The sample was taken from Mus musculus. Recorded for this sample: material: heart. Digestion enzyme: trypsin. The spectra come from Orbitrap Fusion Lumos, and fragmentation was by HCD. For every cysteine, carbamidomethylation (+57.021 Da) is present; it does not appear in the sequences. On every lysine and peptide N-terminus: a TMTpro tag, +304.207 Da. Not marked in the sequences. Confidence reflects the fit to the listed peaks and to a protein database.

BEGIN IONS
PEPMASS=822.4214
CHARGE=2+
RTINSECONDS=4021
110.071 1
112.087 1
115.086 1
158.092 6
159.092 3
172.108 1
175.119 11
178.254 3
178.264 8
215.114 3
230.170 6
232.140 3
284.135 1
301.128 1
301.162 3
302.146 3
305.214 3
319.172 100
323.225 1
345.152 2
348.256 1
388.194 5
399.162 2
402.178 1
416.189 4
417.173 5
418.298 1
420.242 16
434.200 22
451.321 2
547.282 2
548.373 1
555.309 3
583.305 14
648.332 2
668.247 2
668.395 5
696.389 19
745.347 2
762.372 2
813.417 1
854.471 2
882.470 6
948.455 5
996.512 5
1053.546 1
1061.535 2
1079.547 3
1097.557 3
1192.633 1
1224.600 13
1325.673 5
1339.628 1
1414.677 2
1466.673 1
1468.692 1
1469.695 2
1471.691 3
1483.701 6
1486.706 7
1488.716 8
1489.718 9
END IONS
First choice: DYIWNTLN(deam)SGR - 99%
Modified residues: deamidation on N8
Mass error: +0.4 ppm
Intensity explained: 78%
Bonds covered: 10 of 10
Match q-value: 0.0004
Protein's organism: Mus musculus
Observed mass: 1642.828 Da
Assigned peaks: 112.087: imm. R-NH3 | 158.092: y1-NH3 | 159.092: imm. W | 175.119: y1 | 215.114: y2-NH3 | 232.140: y2 | 301.128: internal WN | 301.162: y3-H2O | 302.146: y3-NH3 | 305.214: intact tag | 319.172: y3 | 402.178: internal WNT | 416.189: y4-H2O | 417.173: y4-NH3 | 420.242: b1 | 434.200: y4 | 547.282: y5 | 555.309: a2 | 583.305: b2 | 648.332: y6 | 668.395: a3 | 696.389: b3 | 745.347: y7-NH3 | 762.372: y7 | 813.417: prec-H2O^2 | 854.471: a4 | 882.470: b4 | 948.455: y8 | 996.512: b5 | 1061.535: y9 | 1079.547: b6-H2O | 1097.557: b6 | 1192.633: b7-H2O | 1224.600: y10 | 1325.673: b8